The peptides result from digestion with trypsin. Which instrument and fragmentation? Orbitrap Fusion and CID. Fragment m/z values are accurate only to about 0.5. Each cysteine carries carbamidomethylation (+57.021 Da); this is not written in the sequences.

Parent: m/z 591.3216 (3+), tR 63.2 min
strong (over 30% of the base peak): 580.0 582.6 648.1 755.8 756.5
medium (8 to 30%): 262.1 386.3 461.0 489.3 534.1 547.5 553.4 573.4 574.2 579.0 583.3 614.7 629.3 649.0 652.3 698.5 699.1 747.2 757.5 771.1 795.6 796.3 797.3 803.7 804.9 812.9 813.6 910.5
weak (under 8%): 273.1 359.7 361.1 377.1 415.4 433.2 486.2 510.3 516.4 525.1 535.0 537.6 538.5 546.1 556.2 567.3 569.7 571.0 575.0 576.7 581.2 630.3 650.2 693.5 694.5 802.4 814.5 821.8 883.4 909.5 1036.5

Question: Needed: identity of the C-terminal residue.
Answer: Lysine, i.e. K.

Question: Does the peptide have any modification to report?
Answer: No modifications to list.

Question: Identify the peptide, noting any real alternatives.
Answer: {"FNDTLDTYFLKPVAK": "99%"}

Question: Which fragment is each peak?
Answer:
y11++: 648.1
y13++: 755.8
y10-H2O++: 582.6
b14++: 813.6
y12++: 698.5
b5-NH3+: 574.2
y14++: 812.9
b2+: 262.1
y9++: 534.1
b5-H2O+: 573.4
b3+: 377.1
y7+: 802.4
b5-NH3+ 13C: 575.0

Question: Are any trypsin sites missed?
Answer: No, none.

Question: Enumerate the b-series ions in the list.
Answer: b2, b3 and b14.

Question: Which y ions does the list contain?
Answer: y7, y9, y11, y12, y13 and y14.

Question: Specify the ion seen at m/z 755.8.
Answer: m/z: 755.8 | Ion: y13++ | Description: the last 13 residues (DTLDTYFLKPVAK), charge 2+